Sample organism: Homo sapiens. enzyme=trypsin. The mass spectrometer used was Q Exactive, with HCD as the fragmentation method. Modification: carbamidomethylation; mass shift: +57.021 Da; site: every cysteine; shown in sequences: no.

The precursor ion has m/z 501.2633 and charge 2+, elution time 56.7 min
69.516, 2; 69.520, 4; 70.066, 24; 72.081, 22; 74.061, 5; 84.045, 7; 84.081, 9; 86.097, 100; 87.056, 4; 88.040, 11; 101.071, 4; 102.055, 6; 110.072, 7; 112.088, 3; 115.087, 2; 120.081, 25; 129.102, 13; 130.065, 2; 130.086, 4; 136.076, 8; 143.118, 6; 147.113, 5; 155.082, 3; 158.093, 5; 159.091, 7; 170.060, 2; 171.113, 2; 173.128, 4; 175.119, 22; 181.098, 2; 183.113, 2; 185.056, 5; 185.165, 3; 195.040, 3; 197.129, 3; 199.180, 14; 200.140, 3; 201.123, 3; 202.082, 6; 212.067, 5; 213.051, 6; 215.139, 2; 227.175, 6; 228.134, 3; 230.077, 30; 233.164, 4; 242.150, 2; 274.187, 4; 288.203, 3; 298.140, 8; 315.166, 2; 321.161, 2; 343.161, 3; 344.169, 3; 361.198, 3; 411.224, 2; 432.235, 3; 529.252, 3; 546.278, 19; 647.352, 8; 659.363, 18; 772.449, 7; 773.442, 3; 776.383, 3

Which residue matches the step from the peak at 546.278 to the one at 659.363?
Observed 113.085, residue mass 113.084, matched to leucine or isoleucine (L/I).

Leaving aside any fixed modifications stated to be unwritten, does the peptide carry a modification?
No, none.

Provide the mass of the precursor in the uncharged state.
It is 1000.512 Da, since (m/z − 1.00728) × 2 gives that value.

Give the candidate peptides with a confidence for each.
DNLLNAWR (very strong)

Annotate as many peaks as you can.
86.10 imm(L/I); 87.06 imm(N); 88.04 a1; 112.09 imm(R-17); 158.09 y1-17; 159.09 imm(W); 175.12 y1; 199.18 internal LL-28; 200.14 internal NL-28; 202.08 a2; 212.07 b2-18; 213.05 b2-17; 227.18 internal LL; 228.13 internal NL; 230.08 b2; 315.17 a3; 343.16 b3; 344.17 y2-17; 361.20 y2; 432.24 y3; 529.25 y4-17; 546.28 y4; 659.36 y5; 772.45 y6

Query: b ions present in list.
b2 and b3.